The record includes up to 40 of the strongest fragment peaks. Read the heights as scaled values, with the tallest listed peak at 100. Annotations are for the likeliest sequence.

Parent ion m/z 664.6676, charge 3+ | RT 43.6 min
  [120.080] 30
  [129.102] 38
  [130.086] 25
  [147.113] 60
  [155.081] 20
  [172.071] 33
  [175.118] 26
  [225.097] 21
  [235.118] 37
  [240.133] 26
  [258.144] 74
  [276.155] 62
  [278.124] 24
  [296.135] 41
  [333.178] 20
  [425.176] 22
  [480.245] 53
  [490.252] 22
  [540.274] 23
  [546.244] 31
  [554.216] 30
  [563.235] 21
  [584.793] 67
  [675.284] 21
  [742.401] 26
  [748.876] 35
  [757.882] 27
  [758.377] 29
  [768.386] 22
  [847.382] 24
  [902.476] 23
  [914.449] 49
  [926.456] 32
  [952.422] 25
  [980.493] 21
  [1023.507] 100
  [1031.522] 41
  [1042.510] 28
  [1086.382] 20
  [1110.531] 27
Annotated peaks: {"175.118": "y_1", "540.274": "y_4", "768.386": "y_6", "926.456": "y_8", "1023.507": "y_9", "1110.531": "y_10", "757.882": "y_14^2", "748.876": "y_14-H2O^2", "155.081": "b_2-H2O", "758.377": "y_14^2 isotope"}
Ranking:
#1 ATAPHPAVHSPSAEVTYTR, strong
Elemental formula: C87H134N26O28
Calculated mass: 1990.9861 Da
Bonds covered: 7 of 18
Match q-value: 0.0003
Protein match: Sorting nexin-19 (SNX19, Q92543)
Neutral mass: 1990.981 Da

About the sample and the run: The sample comes from Homo sapiens. Sample details: strain: HEK 293 Jump In T-REx; material: cells; genotype: overexpression of strep-HA-tagged SLC15A3; treatment: doxycycline induction; dose: 1 µg/mL doxycycline; time: 24 h induction; medium: high-glucose DMEM with 10% FBS; extract: StrepTactin affinity purification. Enzymatic digestion was performed using trypsin. Instrument: Q Exactive; fragmentation: HCD.